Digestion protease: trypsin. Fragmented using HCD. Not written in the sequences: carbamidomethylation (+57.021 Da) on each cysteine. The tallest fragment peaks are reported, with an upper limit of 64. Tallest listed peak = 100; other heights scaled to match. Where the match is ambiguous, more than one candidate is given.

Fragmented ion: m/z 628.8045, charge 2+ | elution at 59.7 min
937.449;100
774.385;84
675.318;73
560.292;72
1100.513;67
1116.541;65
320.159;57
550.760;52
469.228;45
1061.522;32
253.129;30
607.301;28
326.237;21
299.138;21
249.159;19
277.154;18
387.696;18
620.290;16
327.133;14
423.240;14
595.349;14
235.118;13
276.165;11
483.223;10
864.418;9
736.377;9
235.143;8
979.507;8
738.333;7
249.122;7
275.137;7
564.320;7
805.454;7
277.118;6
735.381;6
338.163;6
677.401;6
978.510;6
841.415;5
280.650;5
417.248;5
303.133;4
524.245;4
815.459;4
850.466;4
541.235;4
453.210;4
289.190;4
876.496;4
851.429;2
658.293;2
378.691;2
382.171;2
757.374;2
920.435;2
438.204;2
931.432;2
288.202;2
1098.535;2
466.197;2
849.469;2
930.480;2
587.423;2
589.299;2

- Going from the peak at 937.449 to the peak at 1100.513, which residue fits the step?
  It works out to 163.064, which fits tyrosine (Y) (residue mass 163.063).

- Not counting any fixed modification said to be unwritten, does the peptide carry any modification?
  Yes. The peptide carries the following: carbamylation on the N-terminus.

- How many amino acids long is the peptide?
  The peptide has 9 residues.

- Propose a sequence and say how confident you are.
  {"(carb)-IYYVDHFTR": "99%"}

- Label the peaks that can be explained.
  FT internal 249.122; y2 276.165; y4++ 280.650; YY-CO internal 299.138; b2 320.159; YY internal 327.133; y5++ 338.163; y6-H2O++ 378.691; y6++ 387.696; y7++ 469.228; b3 483.223; y8++ 550.760; y4 560.292; prec-NH3++ 620.290; y5-NH3 658.293; y5 675.318; y6 774.385; y7 937.449; y8 1100.513

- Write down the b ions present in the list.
  b2 and b3.